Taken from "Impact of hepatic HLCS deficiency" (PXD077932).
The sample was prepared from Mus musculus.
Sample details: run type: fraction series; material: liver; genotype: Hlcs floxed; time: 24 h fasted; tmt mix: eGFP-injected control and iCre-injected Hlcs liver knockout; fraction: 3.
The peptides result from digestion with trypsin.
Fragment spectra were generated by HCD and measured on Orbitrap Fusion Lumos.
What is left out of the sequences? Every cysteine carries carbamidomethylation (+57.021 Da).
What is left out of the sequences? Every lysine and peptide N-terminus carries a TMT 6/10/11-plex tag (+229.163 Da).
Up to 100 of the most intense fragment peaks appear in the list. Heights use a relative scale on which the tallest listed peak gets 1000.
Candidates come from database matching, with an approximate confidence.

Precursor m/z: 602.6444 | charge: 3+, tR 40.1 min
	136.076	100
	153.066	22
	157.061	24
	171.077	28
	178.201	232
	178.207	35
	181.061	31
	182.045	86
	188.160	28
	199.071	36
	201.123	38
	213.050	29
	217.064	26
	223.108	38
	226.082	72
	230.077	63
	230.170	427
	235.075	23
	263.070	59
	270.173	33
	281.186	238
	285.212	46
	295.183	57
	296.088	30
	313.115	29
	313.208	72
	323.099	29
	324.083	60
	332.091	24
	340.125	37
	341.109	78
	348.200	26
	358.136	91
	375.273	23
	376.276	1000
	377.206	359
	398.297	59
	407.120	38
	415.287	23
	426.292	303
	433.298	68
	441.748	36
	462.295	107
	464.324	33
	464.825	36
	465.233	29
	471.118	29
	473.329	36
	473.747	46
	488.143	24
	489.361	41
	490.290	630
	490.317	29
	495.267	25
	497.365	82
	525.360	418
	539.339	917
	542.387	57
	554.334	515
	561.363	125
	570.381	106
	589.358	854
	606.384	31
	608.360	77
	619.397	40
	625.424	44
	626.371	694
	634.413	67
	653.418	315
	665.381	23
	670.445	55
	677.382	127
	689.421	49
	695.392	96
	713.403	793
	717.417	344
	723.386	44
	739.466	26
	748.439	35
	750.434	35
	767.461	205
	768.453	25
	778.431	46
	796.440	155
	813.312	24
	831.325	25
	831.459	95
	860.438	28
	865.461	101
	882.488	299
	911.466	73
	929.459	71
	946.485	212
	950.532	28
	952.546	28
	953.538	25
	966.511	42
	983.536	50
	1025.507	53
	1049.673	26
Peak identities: 376.276 = y1 +K, 539.339 = y2 +Y, 270.173 = y2++, 626.371 = y3 +S, 713.403 = y4 +S, 860.438 = y5 +M(ox), 377.206 = b1 +M(ox), 490.290 = b2 +L, 589.358 = b3 +V, 717.417 = b4 +Q, 831.459 = b5 +N, 946.485 = b6 +D, 608.360 = y3-H2O, 695.392 = y4-H2O, 348.200 = y4-H2O++, 796.440 = y5-CH4SO, 911.466 = y6-CH4SO, 1025.507 = y7-CH4SO, 426.292 = b2-CH4SO, 525.360 = b3-CH4SO, 653.418 = b4-CH4SO, 767.461 = b5-CH4SO, 882.488 = b6-CH4SO, 929.459 = b6-NH3, 462.295 = a2, 561.363 = a3, 689.421 = a4, 217.064 = int. M(ox)S-H2O, 230.077 = int. ND, 235.075 = int. M(ox)S, 263.070 = int. DM(ox), 358.136 = int. QND, 136.076 = imm Y, 230.170 = tag ion
Peptide: M(ox)LVQNDM(ox)SSYK
Est. probability: 99%
Modified residues: oxidation on M1 and oxidation on M7
Cleavages seen: 10 of 10
Protein: Acyl-coenzyme A synthetase ACSM3, mitochondrial (Acsm3, Q3UNX5)
Protein positions: 326-336
Order taken from the database: none